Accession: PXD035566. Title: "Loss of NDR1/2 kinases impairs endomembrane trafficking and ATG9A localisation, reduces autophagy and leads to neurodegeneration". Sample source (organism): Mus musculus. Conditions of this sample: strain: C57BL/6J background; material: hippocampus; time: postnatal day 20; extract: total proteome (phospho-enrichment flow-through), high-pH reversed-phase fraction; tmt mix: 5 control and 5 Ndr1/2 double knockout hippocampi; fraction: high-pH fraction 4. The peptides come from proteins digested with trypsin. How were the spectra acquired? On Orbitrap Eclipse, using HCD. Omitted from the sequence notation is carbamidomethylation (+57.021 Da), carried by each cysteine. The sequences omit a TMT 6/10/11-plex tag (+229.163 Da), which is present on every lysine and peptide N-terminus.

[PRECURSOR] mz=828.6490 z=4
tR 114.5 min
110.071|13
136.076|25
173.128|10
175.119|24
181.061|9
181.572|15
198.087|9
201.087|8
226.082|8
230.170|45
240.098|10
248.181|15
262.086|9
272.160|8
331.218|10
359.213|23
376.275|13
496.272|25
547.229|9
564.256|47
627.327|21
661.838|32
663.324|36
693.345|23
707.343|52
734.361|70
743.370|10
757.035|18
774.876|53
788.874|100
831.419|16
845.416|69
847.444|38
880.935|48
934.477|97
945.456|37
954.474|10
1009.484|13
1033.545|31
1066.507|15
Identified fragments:
110.071: imm(H)
136.076: imm(Y)
175.119: y1
201.087: internal AE
230.170: intact tag
262.086: internal NM(+15.99)
272.160: internal SIA
331.218: a1
359.213: b1
496.272: b2
547.229: y5-NH3
564.256: y5
627.327: b8++
663.324: y6
707.343: b9++
734.361: y7
788.874: b10++
845.416: b11++
847.444: y8
880.935: b12++
934.477: y9
945.456: b13++
1009.484: b14++
1033.545: y10
1066.507: b15++
Interpretation: EHPDRFIECYIAEQNM(+15.99)VSIAVGCATR
Certainty: very strong
PTMs: oxidation on M16
Share of listed intensity explained: 78%
Observed mass: 3310.567 Da